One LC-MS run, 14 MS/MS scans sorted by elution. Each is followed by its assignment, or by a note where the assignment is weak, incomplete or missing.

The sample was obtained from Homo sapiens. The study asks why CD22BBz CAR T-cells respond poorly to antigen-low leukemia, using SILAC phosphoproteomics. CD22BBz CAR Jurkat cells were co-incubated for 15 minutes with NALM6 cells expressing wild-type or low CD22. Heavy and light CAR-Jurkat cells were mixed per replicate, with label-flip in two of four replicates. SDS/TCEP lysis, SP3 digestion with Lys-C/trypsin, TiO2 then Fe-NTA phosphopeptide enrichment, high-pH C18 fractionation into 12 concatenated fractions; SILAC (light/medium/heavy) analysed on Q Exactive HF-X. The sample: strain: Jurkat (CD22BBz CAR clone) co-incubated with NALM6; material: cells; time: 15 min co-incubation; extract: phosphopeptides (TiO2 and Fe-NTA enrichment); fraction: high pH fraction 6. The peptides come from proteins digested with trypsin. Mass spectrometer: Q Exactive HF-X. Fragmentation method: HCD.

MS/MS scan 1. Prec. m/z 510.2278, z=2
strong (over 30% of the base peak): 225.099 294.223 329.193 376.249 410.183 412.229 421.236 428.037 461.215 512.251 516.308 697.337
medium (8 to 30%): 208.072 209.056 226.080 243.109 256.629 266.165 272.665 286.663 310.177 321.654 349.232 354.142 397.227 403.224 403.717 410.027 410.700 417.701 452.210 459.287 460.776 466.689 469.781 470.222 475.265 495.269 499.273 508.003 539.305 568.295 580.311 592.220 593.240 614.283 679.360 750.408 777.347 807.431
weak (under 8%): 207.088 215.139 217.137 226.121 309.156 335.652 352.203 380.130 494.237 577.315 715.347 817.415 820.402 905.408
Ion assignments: 376.249 -> y3+ +PQK[+4.0251]; 614.283 -> y5+ +GT[+79.9663]; 777.347 -> y6+ +Y; 905.408 -> y8+ +GA; 243.109 -> b3+ +NGA; 459.287 -> y4-H3PO4+; 516.308 -> y5-H3PO4+; 750.408 -> y7-H3PO4+; 807.431 -> y8-H3PO4+; 225.099 -> b3-H2O+; 226.080 -> b3-NH3+
Best hit: NGAYGT[+79.9663]PQK[+4.0251], 99%
Monoisotopic mass: 1018.4423 Da; Precursor error: -1.2 ppm; Backbone bonds with an ion: 4 of 8

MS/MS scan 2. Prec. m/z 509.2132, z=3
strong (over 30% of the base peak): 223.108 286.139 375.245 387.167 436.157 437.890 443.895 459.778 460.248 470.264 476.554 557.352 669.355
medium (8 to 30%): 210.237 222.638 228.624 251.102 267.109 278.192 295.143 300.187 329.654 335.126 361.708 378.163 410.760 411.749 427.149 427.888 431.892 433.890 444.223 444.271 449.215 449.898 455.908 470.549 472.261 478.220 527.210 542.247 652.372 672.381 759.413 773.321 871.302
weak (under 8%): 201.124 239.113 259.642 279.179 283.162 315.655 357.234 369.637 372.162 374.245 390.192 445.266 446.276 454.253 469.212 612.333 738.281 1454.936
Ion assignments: 278.192 -> y2+ +PR[+6.0201]; 375.245 -> y3+ +P; 542.247 -> y4+ +S[+79.9663]; 300.187 -> b2+ +HR[+6.0201]; 335.126 -> b5++ +SS[+79.9663]D; 871.302 -> b7+ +SD; 436.157 -> b7++; 357.234 -> y3-H2O+; 444.271 -> y4-H3PO4+; 222.638 -> y4-H3PO4++; 557.352 -> y5-H3PO4+; 279.179 -> y5-H3PO4++; 672.381 -> y6-H3PO4+; 759.413 -> y7-H3PO4+; 283.162 -> b2-NH3+; 228.624 -> b4-H3PO4++; 286.139 -> b5-H3PO4++; 329.654 -> b6-H3PO4++; 369.637 -> b6-H2O++; 773.321 -> b7-H3PO4+; 387.167 -> b7-H3PO4++; 427.149 -> b7-H2O++; 527.210 -> b9-H3PO4++; 476.554 -> precursor-H3PO4+++
Best hit: HR[+6.0201]SS[+79.9663]DSDLS[+79.9663]PPR[+6.0201], 60%; HR[+6.0201]S[+79.9663]SDSDLS[+79.9663]PPR[+6.0201], 35%

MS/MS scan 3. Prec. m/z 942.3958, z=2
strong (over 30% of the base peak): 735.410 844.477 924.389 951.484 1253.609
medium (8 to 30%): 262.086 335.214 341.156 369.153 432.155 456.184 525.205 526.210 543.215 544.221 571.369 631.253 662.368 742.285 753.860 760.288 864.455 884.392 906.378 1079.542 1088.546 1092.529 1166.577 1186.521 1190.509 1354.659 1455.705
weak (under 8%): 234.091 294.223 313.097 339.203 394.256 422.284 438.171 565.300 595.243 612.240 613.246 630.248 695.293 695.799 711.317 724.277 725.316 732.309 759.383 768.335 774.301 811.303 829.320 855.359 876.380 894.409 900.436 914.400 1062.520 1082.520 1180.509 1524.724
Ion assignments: 294.223 -> y2+ +LR[+6.0201]; 422.284 -> y3+ +Q; 735.410 -> y6+ +PSE; 864.455 -> y7+ +E; 951.484 -> y8+ +S; 1079.542 -> y9+ +Q; 1166.577 -> y10+ +S; 1253.609 -> y11+ +S; 1354.659 -> y12+ +T; 1455.705 -> y13+ +T; 262.086 -> b2+ +C[+57.0215]T; 1062.520 -> y9-NH3+; 1524.724 -> y14-H3PO4+; 432.155 -> b4-H3PO4+; 234.091 -> a2+
Best hit: C[+57.0215]TS[+79.9663]TTSSQSEPSEQLR[+6.0201], 90%; C[+57.0215]TST[+79.9663]TSSQSEPSEQLR[+6.0201], 5%
Monoisotopic mass: 1882.7711 Da; Precursor error: +3.1 ppm; Backbone bonds with an ion: 11 of 15

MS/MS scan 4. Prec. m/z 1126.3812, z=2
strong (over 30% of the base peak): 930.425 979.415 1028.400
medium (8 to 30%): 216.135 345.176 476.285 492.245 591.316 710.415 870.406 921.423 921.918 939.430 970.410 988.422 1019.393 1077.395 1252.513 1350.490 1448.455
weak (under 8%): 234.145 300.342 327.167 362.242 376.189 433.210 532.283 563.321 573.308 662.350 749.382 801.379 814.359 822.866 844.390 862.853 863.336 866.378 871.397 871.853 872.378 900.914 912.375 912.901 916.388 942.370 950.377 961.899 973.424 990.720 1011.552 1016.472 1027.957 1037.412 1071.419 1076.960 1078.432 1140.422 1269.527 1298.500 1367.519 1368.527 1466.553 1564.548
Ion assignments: 234.145 -> y2+ +SK; 362.242 -> y3+ +K; 476.285 -> y4+ +N; 662.350 -> y6+ +GE; 749.382 -> y7+ +S; 916.388 -> y8+ +S[+79.9663]; 216.135 -> b2+ +SK; 345.176 -> b3+ +E; 492.245 -> b4+ +F; 591.316 -> b5+ +V; 327.167 -> b3-H2O+; 573.308 -> b5-H2O+; 942.370 -> b8-H3PO4+; 563.321 -> a5+; 1077.395 -> precursor-H3PO4++
Best hit: SKEFVS[+79.9663]S[+79.9663]DES[+79.9663]S[+79.9663]SGENKSK, 90%; SKEFVS[+79.9663]S[+79.9663]DES[+79.9663]SS[+79.9663]GENKSK, 5%
Monoisotopic mass: 2250.7409 Da; Precursor error: +3.1 ppm; Backbone bonds with an ion: 10 of 17

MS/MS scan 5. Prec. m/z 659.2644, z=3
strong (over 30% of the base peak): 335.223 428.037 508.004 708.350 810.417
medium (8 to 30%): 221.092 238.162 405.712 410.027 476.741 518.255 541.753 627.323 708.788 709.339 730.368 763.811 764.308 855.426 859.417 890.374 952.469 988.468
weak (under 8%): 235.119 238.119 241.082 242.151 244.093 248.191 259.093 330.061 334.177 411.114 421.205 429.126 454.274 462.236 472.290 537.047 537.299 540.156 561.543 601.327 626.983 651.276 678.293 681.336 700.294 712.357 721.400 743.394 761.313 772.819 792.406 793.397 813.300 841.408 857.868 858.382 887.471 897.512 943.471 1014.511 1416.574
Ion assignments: 335.223 -> y3+ +PSK[+4.0251]; 472.290 -> y4+ +H; 601.327 -> y5+ +E; 730.368 -> y6+ +E; 859.417 -> y7+ +E; 988.468 -> y8+ +E; 221.092 -> b2+ +YG; 334.177 -> b3+ +L; 462.236 -> b4+ +Q; 454.274 -> y4-H2O+; 712.357 -> y6-H2O+; 841.408 -> y7-H2O+; 421.205 -> y7-H2O++; 651.276 -> y11-H3PO4++; 1416.574 -> y12-H3PO4+; 708.788 -> y12-H3PO4++; 772.819 -> y13-H3PO4++; 813.300 -> y13-NH3++; 857.868 -> y15-H3PO4++; 761.313 -> b7-H3PO4+
Best hit: YGLQDS[+79.9663]DEEEEEHPSK[+4.0251], 99%
Monoisotopic mass: 1974.7670 Da; Precursor error: +2.2 ppm; Backbone bonds with an ion: 9 of 15

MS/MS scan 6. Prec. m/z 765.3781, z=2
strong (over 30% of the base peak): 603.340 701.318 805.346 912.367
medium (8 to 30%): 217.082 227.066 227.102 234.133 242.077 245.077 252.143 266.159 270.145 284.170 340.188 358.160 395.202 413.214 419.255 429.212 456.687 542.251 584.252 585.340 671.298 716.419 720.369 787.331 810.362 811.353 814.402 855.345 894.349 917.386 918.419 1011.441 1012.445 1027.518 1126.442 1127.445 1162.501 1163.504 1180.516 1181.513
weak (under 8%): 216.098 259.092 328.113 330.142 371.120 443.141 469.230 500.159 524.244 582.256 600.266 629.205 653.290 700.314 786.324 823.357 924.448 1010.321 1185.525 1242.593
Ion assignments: 701.318 -> y6+; 814.402 -> y7+ +I; 1027.518 -> y9+ +NV; 1242.593 -> y11+ +SQ; 1180.516 -> b11+; 419.255 -> y4-H3PO4+; 603.340 -> y6-H3PO4+; 716.419 -> y7-H3PO4+; 270.145 -> b3-H2O+; 600.266 -> b6-NH3+; 1162.501 -> b11-H2O+; 1163.504 -> b11-NH3+; 330.142 -> int(SQN); 429.212 -> int(VSQN); 1181.513 -> b11+ iso1
Best hit: TSVSQNVIPSS[+79.9663]AQK[+4.0251], 65%; TSVSQNVIPS[+79.9663]SAQK[+4.0251], 15%

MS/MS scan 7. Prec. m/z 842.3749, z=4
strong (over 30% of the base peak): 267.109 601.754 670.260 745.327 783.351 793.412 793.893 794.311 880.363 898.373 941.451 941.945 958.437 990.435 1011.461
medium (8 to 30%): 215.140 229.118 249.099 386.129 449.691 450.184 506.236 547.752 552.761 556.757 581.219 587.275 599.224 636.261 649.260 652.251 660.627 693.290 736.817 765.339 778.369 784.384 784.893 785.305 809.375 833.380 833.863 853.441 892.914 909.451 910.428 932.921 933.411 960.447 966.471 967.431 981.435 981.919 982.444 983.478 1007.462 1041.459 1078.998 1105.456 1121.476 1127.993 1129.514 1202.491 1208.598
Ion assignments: 1208.598 -> y11+; 990.435 -> y18++; 660.627 -> y18+++; 1127.993 -> y21++ +SST; 267.109 -> b2+ +EH; 599.224 -> b5+ +SNM; 670.260 -> b6+ +A; 783.351 -> b7+ +I; 898.373 -> b8+ +D; 449.691 -> b8++; 1011.461 -> b9+ +L; 506.236 -> b9++; 556.757 -> b10++ +T; 892.914 -> y17-H3PO4++; 941.451 -> y18-H3PO4++; 958.437 -> y18-CH4SO++; 981.435 -> y18-H2O++; 981.919 -> y18-NH3++; 1078.998 -> y21-H3PO4++; 1129.514 -> y22-H3PO4++; 249.099 -> b2-H2O+; 581.219 -> b5-H2O+; 652.251 -> b6-H2O+; 765.339 -> b7-H2O+; 880.363 -> b8-H2O+; 547.752 -> b10-H2O++; 215.140 -> int(LT); 229.118 -> int(ID); 941.945 -> y18-H3PO4++ iso1
Best hit: EHSNMAIDLTSSTPNGQHAS[+79.9663]PSHM[+15.9949]TSTNSVK[+4.0251], 85%
Monoisotopic mass: 3365.4592 Da; Precursor error: +3.4 ppm; Backbone bonds with an ion: 9 of 30

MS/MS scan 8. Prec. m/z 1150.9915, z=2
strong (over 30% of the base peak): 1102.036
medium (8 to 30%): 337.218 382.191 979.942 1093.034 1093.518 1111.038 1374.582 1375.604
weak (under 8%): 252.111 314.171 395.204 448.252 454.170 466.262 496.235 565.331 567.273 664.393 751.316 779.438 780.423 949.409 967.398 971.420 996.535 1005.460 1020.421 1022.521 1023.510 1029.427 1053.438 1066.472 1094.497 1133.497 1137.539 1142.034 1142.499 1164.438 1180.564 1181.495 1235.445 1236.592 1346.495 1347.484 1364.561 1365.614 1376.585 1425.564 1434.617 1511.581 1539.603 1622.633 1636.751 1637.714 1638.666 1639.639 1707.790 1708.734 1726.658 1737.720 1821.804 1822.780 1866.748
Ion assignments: 337.218 -> y2+ +WK[+4.0251]; 466.262 -> y3+ +E; 565.331 -> y4+ +V; 664.393 -> y5+ +V; 1022.521 -> y8+ +QDD; 1137.539 -> y9+ +D; 1236.592 -> y10+ +V; 382.191 -> b3+ +LMH; 496.235 -> b4+ +N; 567.273 -> b5+ +A; 1164.438 -> b10+; 448.252 -> y3-H2O+; 1636.751 -> y14-H3PO4+; 1707.790 -> y15-H3PO4+; 1821.804 -> y16-H3PO4+; 979.942 -> y17-H3PO4++; 1020.421 -> y17-NH3++; 751.316 -> b7-H3PO4+; 967.398 -> b9-H3PO4+; 1066.472 -> b10-H3PO4+; 1181.495 -> b11-H3PO4+; 1539.603 -> b14-H3PO4+; 1638.666 -> b15-H3PO4+; 1737.720 -> b16-H3PO4+; 314.171 -> int(DVV)
Best hit: LMHNAS[+79.9663]DSEVDQDDVVEWK[+4.0251], 55%; LMHNASDS[+79.9663]EVDQDDVVEWK[+4.0251], 45%

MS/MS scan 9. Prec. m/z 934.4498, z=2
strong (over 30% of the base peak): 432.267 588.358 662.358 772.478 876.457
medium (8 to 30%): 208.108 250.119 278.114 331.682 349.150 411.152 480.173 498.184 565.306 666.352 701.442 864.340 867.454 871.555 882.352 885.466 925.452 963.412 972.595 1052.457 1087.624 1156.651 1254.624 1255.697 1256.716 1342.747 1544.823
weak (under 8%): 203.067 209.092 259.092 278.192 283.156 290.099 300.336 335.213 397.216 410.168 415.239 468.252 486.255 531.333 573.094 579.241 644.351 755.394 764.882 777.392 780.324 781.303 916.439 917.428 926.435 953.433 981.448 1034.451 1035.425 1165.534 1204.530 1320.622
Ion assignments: 278.192 -> y2+ +PR[+6.0201]; 335.213 -> y3+ +G; 432.267 -> y4+ +P; 531.333 -> y5+ +V; 588.358 -> y6+ +G; 701.442 -> y7+ +L; 772.478 -> y8+ +A; 871.555 -> y9+ +V; 972.595 -> y10+ +T; 1087.624 -> y11+ +D; 1254.624 -> y12+ +S[+79.9663]; 415.239 -> y4-NH3+; 1156.651 -> y12-H3PO4+; 1342.747 -> y14-H3PO4+; 208.108 -> b2-H2O+; 209.092 -> b2-NH3+; 410.168 -> b4-H2O+; 411.152 -> b4-NH3+; 498.184 -> b5-NH3+; 885.466 -> precursor-H3PO4++; 925.452 -> precursor-H2O++; 203.067 -> int(SD); 290.099 -> int(SDS)
Best hit: QPSDSVS[+79.9663]DTVALGVPGPR[+6.0201], 99%
Monoisotopic mass: 1866.8820 Da; Precursor error: +1.6 ppm; Backbone bonds with an ion: 11 of 17

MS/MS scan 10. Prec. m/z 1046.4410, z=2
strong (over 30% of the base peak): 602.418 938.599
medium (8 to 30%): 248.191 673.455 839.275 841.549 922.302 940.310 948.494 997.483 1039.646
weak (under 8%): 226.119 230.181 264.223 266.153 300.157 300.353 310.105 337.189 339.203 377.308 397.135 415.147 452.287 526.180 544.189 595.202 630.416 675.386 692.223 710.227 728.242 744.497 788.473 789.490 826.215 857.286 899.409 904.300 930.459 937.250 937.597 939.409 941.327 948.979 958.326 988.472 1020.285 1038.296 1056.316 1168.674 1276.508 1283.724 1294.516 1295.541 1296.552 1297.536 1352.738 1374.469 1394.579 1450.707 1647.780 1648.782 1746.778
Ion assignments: 264.223 -> y2+ +IK[+4.0251]; 377.308 -> y3+ +L; 602.418 -> y5+ +PQ; 673.455 -> y6+ +A; 744.497 -> y7+ +A; 841.549 -> y8+ +P; 938.599 -> y9+ +P; 1039.646 -> y10+ +T; 1168.674 -> y11+ +E; 1283.724 -> y12+ +D; 1450.707 -> y13+ +S[+79.9663]; 1746.778 -> y15+ +S[+79.9663]E; 1352.738 -> y13-H3PO4+; 1648.782 -> y15-H3PO4+; 415.147 -> b4-H3PO4+; 544.189 -> b5-H3PO4+; 826.215 -> b7-H3PO4+; 1056.316 -> b9-H3PO4+; 226.119 -> int(PQ); 266.153 -> int(PPA); 337.189 -> int(PPAA); 339.203 -> int(PQL); 452.287 -> int(PQLI)
Best hit: ESES[+79.9663]ES[+79.9663]DETPPAAPQLIK[+4.0251], 85%; ES[+79.9663]ESES[+79.9663]DETPPAAPQLIK[+4.0251], 10%
Monoisotopic mass: 2090.8636 Da; Precursor error: +1.8 ppm; Backbone bonds with an ion: 12 of 17

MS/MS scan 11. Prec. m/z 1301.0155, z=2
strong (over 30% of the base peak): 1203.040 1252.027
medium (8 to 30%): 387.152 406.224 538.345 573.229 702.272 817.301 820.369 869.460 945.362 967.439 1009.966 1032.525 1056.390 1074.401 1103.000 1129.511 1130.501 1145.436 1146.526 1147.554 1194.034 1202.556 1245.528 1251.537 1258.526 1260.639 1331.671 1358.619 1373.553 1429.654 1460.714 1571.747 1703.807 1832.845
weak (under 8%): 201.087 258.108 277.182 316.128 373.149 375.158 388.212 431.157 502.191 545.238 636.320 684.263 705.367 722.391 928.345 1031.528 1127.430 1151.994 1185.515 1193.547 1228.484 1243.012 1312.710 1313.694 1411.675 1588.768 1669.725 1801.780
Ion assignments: 375.158 -> y3+ +S[+79.9663]GK[+4.0251]; 636.320 -> y5+ +K[+4.0251]E; 1228.484 -> y9+; 201.087 -> b2+ +AE; 258.108 -> b3+ +G; 387.152 -> b4+ +E; 573.229 -> b5+ +W; 702.272 -> b6+ +E; 817.301 -> b7+ +D; 945.362 -> b8+ +Q; 1074.401 -> b9+ +E; 1145.436 -> b10+ +A; 1258.526 -> b11+ +L; 1373.553 -> b12+ +D; 277.182 -> y3-H3PO4+; 406.224 -> y4-H3PO4+; 538.345 -> y5-H3PO4+; 820.369 -> y7-H3PO4+; 967.439 -> y8-H3PO4+; 1130.501 -> y9-H3PO4+; 1245.528 -> y10-H3PO4+; 1358.619 -> y11-H3PO4+; 1429.654 -> y12-H3PO4+; 1801.780 -> y15-H3PO4+; 1151.994 -> y19-H3PO4++; 684.263 -> b6-H2O+; 928.345 -> b8-NH3+; 1056.390 -> b9-H2O+; 1127.430 -> b10-H2O+; 545.238 -> a5+; 1252.027 -> precursor-H3PO4++; 316.128 -> int(EW); 373.149 -> int(GEW); 431.157 -> int(WED); 502.191 -> int(EGEW)
Best hit: AEGEWEDQEALDYFS[+79.9663]DK[+4.0251]ES[+79.9663]GK[+4.0251], 98%
Monoisotopic mass: 2600.0121 Da; Precursor error: +1.7 ppm; Backbone bonds with an ion: 13 of 20

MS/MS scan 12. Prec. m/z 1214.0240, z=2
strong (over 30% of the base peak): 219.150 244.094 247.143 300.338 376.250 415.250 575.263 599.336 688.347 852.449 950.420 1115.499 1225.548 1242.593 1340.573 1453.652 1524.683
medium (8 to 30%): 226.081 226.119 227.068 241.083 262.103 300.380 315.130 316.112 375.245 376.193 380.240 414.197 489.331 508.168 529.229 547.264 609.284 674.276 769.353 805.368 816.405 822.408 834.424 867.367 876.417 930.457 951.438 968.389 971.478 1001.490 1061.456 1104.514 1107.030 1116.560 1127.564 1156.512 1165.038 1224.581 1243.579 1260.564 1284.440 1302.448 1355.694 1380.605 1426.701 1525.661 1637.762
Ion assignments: 415.250 -> y3+ +PHR[+6.0201]; 599.336 -> y5+ +PS; 950.420 -> y8+ +PSS[+79.9663]; 1225.548 -> y10+ +FQ; 1340.573 -> y11+ +D; 1453.652 -> y12+ +L; 1524.683 -> y13+ +A; 1637.762 -> y14+ +L; 852.449 -> y8-H3PO4+; 1061.456 -> y9-NH3+; 1127.564 -> y10-H3PO4+; 1242.593 -> y11-H3PO4+; 1355.694 -> y12-H3PO4+; 1426.701 -> y13-H3PO4+; 315.130 -> b4-H3PO4+; 414.197 -> b5-H3PO4+; 529.229 -> b6-H3PO4+; 805.368 -> b8-H3PO4+; 876.417 -> b9-H3PO4+; 1104.514 -> b11-H3PO4+; 1165.038 -> precursor-H3PO4++; 226.119 -> int(QP)
Best hit: S[+79.9663]TGSVDYLALDFQPSS[+79.9663]PSPHR[+6.0201], 45%; STGS[+79.9663]VDYLALDFQPSS[+79.9663]PSPHR[+6.0201], 35%; ST[+79.9663]GSVDYLALDFQPSS[+79.9663]PSPHR[+6.0201], 10%

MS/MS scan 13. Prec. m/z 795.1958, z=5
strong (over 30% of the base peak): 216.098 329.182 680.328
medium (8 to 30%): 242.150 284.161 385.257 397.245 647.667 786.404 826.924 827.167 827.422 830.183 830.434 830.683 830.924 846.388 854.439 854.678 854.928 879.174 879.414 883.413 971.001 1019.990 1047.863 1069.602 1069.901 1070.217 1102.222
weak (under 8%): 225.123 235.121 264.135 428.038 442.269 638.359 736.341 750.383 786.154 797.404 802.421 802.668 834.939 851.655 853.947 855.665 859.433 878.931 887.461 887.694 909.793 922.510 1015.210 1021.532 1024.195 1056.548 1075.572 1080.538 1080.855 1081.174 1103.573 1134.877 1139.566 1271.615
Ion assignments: 385.257 -> y3+ +PLR; 736.341 -> y6+ +PSS[+79.9663]; 883.413 -> y7+ +F; 1271.615 -> y10+ +PYK; 846.388 -> y13++ +PRS[+79.9663]; 1019.990 -> y16++ +PHI; 680.328 -> y16+++; 750.383 -> y18+++ +PI; 1080.538 -> y27+++; 1134.877 -> y28+++ +Y; 216.098 -> b2+ +TN; 329.182 -> b3+ +I; 442.269 -> b4+ +L; 638.359 -> y6-H3PO4+; 797.404 -> y13-H3PO4++; 853.947 -> y14-H3PO4++; 971.001 -> y16-H3PO4++; 786.404 -> b7-H2O+
Best hit: TNILQYASTRPPTLS[+79.9663]PIPHIPRS[+79.9663]PYKFPSS[+79.9663]PLR, 40%; TNILQYAS[+79.9663]TRPPTLSPIPHIPRS[+79.9663]PYKFPSS[+79.9663]PLR, 10%; TNILQYASTRPPTLS[+79.9663]PIPHIPRS[+79.9663]PYKFPS[+79.9663]SPLR, 10%; TNILQYAST[+79.9663]RPPTLSPIPHIPRS[+79.9663]PYKFPSS[+79.9663]PLR, 5%

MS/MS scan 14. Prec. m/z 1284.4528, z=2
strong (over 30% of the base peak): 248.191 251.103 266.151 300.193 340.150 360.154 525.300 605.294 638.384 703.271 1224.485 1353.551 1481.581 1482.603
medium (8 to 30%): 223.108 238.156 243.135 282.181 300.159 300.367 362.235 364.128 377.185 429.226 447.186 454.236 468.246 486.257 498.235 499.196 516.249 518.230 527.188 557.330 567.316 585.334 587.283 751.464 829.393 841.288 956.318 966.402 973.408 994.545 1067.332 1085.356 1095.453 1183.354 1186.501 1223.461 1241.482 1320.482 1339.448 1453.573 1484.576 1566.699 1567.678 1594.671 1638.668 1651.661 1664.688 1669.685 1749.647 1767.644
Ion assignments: 340.150 -> y3+ +YSA; 703.271 -> y6+ +PS[+79.9663]V; 300.193 -> b3+ +SVI; 486.257 -> b5+ +EG; 585.334 -> b6+ +V; 829.393 -> b8+ +DE; 605.294 -> y6-H3PO4+; 282.181 -> b3-H2O+; 468.246 -> b5-H2O+; 567.316 -> b6-H2O+; 1767.644 -> b16-H3PO4+; 557.330 -> a6+; 364.128 -> int(PS[+79.9663]V); 527.188 -> int(PS[+79.9663]VY)
Best hit: SVIEGVDEDS[+79.9663]DIS[+79.9663]DDEPS[+79.9663]VYSA, 80%